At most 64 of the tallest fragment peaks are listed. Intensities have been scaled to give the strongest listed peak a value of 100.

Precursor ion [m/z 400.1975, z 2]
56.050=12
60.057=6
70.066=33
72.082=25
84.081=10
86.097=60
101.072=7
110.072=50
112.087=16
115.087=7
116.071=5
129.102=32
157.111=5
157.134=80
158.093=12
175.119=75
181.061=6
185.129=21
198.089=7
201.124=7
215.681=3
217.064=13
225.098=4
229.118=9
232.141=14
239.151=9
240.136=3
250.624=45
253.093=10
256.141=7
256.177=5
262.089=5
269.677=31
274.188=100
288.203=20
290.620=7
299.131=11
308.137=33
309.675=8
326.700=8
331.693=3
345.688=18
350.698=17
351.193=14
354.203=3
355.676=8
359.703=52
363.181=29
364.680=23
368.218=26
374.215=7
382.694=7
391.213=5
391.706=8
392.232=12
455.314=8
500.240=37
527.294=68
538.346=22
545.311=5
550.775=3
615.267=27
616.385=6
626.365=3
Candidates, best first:
- ALDHMGR: 0.99
Modified residues: none
Chemical formula: C32H54N12O10S
Calculated monoisotopic mass: 798.3807 Da
Precursor error: -0.3 ppm
Matched intensity: 46%
Bond coverage: 6 of 6
Protein match: RNA helicase (deaD, Q0RTL3)
Protein's organism: Frankia alni
Residues the ladder does not order: none
Explained peaks:
56.050=12 "?"
60.057=6 "?"
70.066=33 "?"
72.082=25 "?"
84.081=10 "?"
86.097=60 "Imm-L/I"
101.072=7 "?"
110.072=50 "Imm-H"
112.087=16 "Imm-R-NH3"
115.087=7 "?"
116.071=5 "?"
129.102=32 "?"
157.111=5 "?"
157.134=80 "a2+"
158.093=12 "y1-NH3+"
175.119=75 "y1+"
181.061=6 "?"
185.129=21 "b2+"
198.089=7 "?"
201.124=7 "internal LD-CO"
215.681=3 "?"
217.064=13 "?"
225.098=4 "internal DH-CO"
229.118=9 "internal LD"
232.141=14 "y2+"
239.151=9 "?"
240.136=3 "?"
250.624=45 "y4++"
253.093=10 "internal DH"
256.141=7 "?"
256.177=5 "?"
262.089=5 "?"
269.677=31 "?"
274.188=100 "?"
288.203=20 "?"
290.620=7 "?"
299.131=11 "y5-H2O++"
308.137=33 "y5++"
309.675=8 "?"
326.700=8 "?"
331.693=3 "?"
345.688=18 "?"
350.698=17 "?"
351.193=14 "?"
354.203=3 "?"
355.676=8 "y6-H2O++"
359.703=52 "?"
363.181=29 "y3+"
364.680=23 "y6++"
368.218=26 "?"
374.215=7 "?"
382.694=7 "?"
391.213=5 "?"
391.706=8 "?"
392.232=12 "?"
455.314=8 "?"
500.240=37 "y4+"
527.294=68 "?"
538.346=22 "?"
545.311=5 "?"
550.775=3 "?"
615.267=27 "y5+"
616.385=6 "?"
626.365=3 "?"

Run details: The sample under study is from Frankia alni ACN14a. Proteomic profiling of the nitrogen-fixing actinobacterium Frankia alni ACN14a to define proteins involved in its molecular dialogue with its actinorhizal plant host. Recorded for this sample: strain: ACN14a. Digestion of the proteins employed trypsin. Data acquired on Q Exactive.